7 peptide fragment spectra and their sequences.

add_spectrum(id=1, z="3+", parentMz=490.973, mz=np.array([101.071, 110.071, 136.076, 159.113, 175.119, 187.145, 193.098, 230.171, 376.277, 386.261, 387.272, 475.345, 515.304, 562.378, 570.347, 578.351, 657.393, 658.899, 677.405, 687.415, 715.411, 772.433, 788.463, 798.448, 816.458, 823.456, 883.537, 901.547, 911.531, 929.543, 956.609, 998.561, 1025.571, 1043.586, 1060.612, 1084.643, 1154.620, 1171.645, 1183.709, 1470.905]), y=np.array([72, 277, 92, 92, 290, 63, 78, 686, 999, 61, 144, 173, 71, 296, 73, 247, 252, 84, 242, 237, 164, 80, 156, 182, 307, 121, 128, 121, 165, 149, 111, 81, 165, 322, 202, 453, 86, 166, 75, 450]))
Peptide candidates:
#1 [TMT6plex]-VGEPK[TMT6plex]DVIR 90%
Source protein: Cytoskeleton-associated protein 5 (CKAP5, Q14008) | Position in protein: 1298-1306
Assigned peaks: y1 = 175.119, tag ion = 230.171, b2 = 386.261, y3 = 387.272, b3 = 515.304, y6 = 956.609, b6 = 1084.643, b7 = 1183.709, precursor = 1470.905

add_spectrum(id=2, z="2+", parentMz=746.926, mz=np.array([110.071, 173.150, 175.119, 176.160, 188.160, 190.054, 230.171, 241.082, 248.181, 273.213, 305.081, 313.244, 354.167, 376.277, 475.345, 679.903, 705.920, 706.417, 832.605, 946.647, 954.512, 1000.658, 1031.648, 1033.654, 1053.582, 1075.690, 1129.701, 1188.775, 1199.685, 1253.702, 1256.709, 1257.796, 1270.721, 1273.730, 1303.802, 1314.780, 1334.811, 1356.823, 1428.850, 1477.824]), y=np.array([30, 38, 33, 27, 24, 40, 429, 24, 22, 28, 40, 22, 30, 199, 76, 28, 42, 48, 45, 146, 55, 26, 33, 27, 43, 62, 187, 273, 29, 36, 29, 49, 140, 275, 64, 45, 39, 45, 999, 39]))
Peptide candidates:
#1 [Acetyl]-M[Oxidation]DLENK[TMT6plex]VK[TMT6plex] 99%
Source protein: Testin (TES, Q9UGI8) | Position in protein: 1-8
Assigned peaks: b1 = 190.054, tag ion = 230.171, b2-CH4SO = 241.082, b2 = 305.081, b3-CH4SO = 354.167, y1 = 376.277, y2 = 475.345, y3 = 832.605, y4 = 946.647, b6-CH4SO = 954.512, b7-CH4SO = 1053.582, y5 = 1075.690, y6 = 1188.775, y7 = 1303.802

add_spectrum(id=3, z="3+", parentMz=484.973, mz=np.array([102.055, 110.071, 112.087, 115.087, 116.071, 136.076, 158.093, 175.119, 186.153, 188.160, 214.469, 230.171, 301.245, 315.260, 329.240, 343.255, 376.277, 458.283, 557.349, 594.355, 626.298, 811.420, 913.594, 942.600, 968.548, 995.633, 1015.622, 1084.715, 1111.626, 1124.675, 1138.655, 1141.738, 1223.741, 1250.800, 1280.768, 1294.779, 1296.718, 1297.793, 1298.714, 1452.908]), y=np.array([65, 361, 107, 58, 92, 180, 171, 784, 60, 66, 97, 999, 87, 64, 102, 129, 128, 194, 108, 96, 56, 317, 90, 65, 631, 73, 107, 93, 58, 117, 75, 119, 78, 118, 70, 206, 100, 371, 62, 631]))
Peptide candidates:
#1 [TMT6plex]-VEVIGK[TMT6plex]GHR 99%
Source protein: Dynactin subunit 1 (DCTN1, Q14203) | Position in protein: 33-41
Assigned peaks: imm E = 102.055, imm H = 110.071, imm R-NH3 = 112.087, y1-NH3 = 158.093, y1 = 175.119, tag ion = 230.171, a1 = 301.245, b1 = 329.240, b2 = 458.283, b3 = 557.349, y7 = 995.633, b6 = 1084.715, y8 = 1124.675, b7 = 1141.738, precursor = 1452.908

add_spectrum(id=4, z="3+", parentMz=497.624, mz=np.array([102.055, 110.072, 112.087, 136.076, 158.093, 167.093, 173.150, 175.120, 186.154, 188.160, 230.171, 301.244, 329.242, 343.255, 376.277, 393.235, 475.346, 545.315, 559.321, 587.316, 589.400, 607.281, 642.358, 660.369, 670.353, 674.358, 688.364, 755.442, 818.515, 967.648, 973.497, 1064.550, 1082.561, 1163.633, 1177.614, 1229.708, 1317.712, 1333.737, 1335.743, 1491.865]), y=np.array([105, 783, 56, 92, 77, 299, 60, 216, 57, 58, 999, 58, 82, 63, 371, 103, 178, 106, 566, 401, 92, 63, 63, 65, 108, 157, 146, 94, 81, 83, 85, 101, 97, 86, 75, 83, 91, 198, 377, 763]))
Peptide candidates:
#1 [TMT6plex]-VSEEVEK[TMT6plex]GR 90%
Source protein: Protein AATF (AATF, Q9NY61) | Position in protein: 217-225
Assigned peaks: imm E = 102.055, imm R-NH3 = 112.087, y1-NH3 = 158.093, y1 = 175.120, tag ion = 230.171, a1 = 301.244, b1 = 329.242, b3 = 545.315, y3 = 589.400, b4 = 674.358

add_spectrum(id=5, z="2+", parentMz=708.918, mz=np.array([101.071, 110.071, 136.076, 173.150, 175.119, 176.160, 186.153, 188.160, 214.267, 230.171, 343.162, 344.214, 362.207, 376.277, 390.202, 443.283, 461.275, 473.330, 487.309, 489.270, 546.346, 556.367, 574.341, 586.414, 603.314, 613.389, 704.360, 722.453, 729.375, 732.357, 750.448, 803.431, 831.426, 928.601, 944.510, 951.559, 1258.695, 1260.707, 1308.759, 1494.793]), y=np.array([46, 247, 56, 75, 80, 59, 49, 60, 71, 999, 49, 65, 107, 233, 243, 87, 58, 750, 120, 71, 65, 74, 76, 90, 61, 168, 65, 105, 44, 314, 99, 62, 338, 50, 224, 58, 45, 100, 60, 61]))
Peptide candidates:
#1 [TMT6plex]-C[Carbamidomethyl]VNEVIPK[TMT6plex] 99%
Source protein: PR domain-containing protein 11 (PRDM11, Q9NQV5) | Position in protein: 165-172
Assigned peaks: tag ion = 230.171, int(VNE) = 343.162, a1 = 362.207, y1 = 376.277, b1 = 390.202, a2 = 461.275, y2 = 473.330, b2 = 489.270, y3 = 586.414, b3 = 603.314, a4 = 704.360, b4 = 732.357, a5 = 803.431, b5 = 831.426, b6 = 944.510

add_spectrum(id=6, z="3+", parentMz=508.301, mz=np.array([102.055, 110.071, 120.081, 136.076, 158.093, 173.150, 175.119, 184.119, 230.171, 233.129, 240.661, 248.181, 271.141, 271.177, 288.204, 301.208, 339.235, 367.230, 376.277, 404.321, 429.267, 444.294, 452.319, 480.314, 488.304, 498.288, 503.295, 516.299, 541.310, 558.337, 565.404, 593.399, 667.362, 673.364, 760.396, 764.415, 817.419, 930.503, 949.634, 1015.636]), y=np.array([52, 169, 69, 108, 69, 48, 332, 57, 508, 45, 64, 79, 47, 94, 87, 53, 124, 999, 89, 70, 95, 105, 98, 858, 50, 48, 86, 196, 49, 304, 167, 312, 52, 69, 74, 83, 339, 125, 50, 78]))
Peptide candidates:
#1 [TMT6plex]-HLLLGSDNGVIR 99%
Source protein: WD repeat-containing protein 81 (WDR81, Q562E7) | Position in protein: 1927-1938
Assigned peaks: imm H = 110.071, y1-NH3 = 158.093, y1 = 175.119, b1²⁺ = 184.119, tag ion = 230.171, b2²⁺ = 240.661, int(NGV) = 271.141, y2-NH3 = 271.177, y2 = 288.204, a1 = 339.235, b1 = 367.230, y4 = 444.294, a2 = 452.319, b2 = 480.314, y5-NH3 = 541.310, y5 = 558.337, a3 = 565.404, b3 = 593.399, y6 = 673.364, y7 = 760.396, y8 = 817.419, y9 = 930.503

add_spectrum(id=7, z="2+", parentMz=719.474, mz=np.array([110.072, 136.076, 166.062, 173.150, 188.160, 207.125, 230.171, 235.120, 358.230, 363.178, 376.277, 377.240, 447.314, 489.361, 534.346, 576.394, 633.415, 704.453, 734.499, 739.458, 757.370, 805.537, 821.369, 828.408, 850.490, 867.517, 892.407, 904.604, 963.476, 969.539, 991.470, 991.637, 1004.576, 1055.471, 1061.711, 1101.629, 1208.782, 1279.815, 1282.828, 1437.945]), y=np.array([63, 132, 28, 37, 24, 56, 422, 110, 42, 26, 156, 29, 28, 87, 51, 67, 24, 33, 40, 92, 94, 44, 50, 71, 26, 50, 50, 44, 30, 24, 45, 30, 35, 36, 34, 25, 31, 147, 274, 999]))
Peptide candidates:
#1 [TMT6plex]-FK[TMT6plex]AVSAK[TMT6plex] 90%
Source protein: Ubiquitin thioesterase OTUB1 (OTUB1, Q96FW1) | Position in protein: 114-120
Assigned peaks: tag ion = 230.171, y1 = 376.277, b1 = 377.240, y2 = 447.314, y3 = 534.346, y4 = 633.415, y5 = 704.453, b2 = 734.499, b3 = 805.537, b4 = 904.604, b5 = 991.637, y6 = 1061.711, precursor = 1437.945

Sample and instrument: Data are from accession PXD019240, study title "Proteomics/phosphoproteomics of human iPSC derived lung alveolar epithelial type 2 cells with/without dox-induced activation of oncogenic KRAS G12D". Organism(s): Homo sapiens. enzyme=trypsin. Instrument of acquisition: Q Exactive HF-X. Fragment m/z values are singly charged equivalents where a charge could be assigned, and as recorded otherwise.